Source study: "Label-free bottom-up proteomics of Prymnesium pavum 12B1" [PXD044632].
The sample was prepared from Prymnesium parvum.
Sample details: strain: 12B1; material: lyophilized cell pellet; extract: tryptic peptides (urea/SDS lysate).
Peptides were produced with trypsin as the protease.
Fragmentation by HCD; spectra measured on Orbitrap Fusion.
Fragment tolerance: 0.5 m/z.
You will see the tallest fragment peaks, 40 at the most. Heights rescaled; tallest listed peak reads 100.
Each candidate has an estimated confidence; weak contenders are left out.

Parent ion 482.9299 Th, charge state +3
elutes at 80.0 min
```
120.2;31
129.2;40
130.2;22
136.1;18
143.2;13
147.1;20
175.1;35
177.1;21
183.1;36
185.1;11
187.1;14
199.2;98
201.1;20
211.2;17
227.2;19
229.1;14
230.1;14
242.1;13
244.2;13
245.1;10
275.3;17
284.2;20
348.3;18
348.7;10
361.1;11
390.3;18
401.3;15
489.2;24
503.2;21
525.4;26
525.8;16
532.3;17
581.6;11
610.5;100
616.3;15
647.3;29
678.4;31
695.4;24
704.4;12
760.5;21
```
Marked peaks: 147.1 y1 | 275.3 y2 | 390.3 y3 | 503.2 y4 | 616.3 y5 | 129.2 y1-H2O | 227.2 b2-H2O | 120.2 imm F
Sequences that fit:
- FPLTEGADILDKK, 99%
Mods: none
Calculated mass: 1445.7766 Da
Share of listed intensity explained: 19%
Cleavages seen: 5 of 12
From protein: Uncharacterized protein (AB1Y20_018681, A0AB34JPF7)
Order not shown by the fragments: F1-D8